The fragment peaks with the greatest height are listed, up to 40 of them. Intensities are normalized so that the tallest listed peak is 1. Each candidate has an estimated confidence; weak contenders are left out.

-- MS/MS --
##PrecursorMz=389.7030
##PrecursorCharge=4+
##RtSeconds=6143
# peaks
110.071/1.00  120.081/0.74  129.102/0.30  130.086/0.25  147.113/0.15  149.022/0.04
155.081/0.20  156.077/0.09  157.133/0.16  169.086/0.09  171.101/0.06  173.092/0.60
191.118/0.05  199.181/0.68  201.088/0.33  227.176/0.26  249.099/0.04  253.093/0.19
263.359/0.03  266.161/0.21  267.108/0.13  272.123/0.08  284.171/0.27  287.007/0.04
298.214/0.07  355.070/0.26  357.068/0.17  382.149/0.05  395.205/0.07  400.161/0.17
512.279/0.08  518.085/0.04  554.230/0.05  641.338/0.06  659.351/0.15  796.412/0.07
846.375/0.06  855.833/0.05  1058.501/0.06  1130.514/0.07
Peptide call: LLAEAFDHFVEHK, probability 99%
Molecular formula: C73H106N18O20
Precursor mass error: -0.1 ppm
Explained intensity: 80%
Bonds covered: 8 of 12
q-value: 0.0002
Protein match: Lysine--tRNA ligase (lysS, Q9ZMP8)
Position in protein: 358-370
Neutral mass: 1554.783 Da
Residues the ladder does not order: E4-A5, F6-D7, V10-E11
Peak identities:
147.11  y(1) +K
284.17  y(2) +H
512.28  y(4) +VE
659.35  y(5) +F
796.41  y(6) +H
1058.50  y(8) +FD
227.18  b(2) +LL
298.21  b(3) +A
129.10  y(1)-H2O
130.09  y(1)-NH3
266.16  y(2)-H2O
395.21  y(3)-H2O
641.34  y(5)-H2O
199.18  a(2)
173.09  internal AE-CO
201.09  internal AE
249.10  internal EH-H2O
253.09  internal DH
267.11  internal EH
272.12  internal AEA
400.16  internal FDH
110.07  imm(H)
120.08  imm(F)

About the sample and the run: Conditions of this sample: organism: Helicobacter pylori. Digestion: trypsin.